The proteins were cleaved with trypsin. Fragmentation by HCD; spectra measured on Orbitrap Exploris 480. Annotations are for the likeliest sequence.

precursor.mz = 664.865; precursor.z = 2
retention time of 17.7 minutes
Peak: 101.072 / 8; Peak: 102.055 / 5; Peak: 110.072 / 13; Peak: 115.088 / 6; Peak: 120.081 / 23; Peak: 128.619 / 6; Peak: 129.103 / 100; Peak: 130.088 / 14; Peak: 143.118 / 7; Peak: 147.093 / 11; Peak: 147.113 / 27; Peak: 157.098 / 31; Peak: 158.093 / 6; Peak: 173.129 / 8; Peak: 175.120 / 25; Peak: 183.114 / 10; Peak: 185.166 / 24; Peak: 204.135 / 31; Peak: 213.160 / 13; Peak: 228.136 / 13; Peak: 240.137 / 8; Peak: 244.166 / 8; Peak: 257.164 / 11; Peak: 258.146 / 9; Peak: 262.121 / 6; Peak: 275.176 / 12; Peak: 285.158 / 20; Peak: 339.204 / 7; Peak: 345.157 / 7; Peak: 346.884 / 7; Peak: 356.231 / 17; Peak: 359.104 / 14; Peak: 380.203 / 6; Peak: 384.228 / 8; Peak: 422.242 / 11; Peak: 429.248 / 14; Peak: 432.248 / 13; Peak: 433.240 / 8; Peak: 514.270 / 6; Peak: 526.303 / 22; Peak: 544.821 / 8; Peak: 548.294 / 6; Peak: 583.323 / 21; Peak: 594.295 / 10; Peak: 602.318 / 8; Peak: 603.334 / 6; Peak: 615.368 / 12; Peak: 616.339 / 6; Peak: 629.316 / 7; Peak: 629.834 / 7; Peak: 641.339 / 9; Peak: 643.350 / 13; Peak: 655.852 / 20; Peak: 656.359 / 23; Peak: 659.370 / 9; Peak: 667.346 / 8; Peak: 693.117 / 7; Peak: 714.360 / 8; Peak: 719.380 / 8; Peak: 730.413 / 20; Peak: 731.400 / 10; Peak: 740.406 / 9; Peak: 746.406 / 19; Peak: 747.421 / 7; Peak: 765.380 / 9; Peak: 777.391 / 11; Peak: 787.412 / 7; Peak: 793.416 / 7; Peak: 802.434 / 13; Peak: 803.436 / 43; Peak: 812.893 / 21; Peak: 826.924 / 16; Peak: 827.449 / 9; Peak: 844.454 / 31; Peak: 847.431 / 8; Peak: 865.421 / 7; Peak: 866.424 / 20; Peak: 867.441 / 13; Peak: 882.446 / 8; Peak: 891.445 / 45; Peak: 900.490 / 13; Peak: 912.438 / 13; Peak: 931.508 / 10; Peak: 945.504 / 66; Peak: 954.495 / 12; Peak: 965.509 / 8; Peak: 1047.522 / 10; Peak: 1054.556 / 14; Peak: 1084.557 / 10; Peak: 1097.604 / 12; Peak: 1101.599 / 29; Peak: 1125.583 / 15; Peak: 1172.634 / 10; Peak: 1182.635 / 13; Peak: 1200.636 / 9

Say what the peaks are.
m/z 101.072: Imm-Q
m/z 129.103: a2
m/z 130.088: y1-NH3
m/z 147.113: y1
m/z 157.098: b2
m/z 204.135: y2
m/z 228.136: b3
m/z 240.137: int GVT-H2O
m/z 257.164: a4
m/z 258.146: int GVT
m/z 285.158: b4
m/z 356.231: a5
m/z 384.228: b5
m/z 432.248: y4
m/z 656.359: prec-NH3^2
m/z 659.370: y6
m/z 730.413: y7
m/z 844.454: y8
m/z 945.504: y9
m/z 1101.599: y11
m/z 1172.634: y12

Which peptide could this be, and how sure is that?
GVAGVTNAQVDLGK
Match probability: 0.99
Probably mixed in: MRTILMGPPGAGK [z=2] - y5 429.248, y6 526.303, y7 583.323, b5 615.368, y8 714.360, b6 746.406, b7 803.436, y9 827.449, b8 900.490, b10 1054.556